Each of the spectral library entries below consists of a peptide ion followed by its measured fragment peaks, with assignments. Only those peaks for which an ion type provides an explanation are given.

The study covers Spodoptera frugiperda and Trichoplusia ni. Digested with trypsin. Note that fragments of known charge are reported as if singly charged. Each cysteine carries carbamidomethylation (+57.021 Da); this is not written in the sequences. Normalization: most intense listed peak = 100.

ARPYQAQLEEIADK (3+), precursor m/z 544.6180
129.102(18%) y1-18
136.076(33%) Y immonium
147.113(28%) y1
200.103(15%) int. QA
211.119(38%) b2-17
215.139(15%) int. LE-28
228.146(26%) b2
243.134(20%) int. LE
259.091(19%) int. EE
262.140(33%) y2
333.177(53%) y3
354.164(15%) int. LEE-18
372.176(24%) int. LEE
446.261(26%) y4
488.262(39%) b4
575.304(22%) y5
588.327(26%) a5
616.320(100%) b5
659.362(30%) a6
670.328(16%) b6-17
687.356(68%) b6
704.346(37%) y6
787.421(15%) a7
815.415(39%) b7
817.429(37%) y7
Confidence: 0.99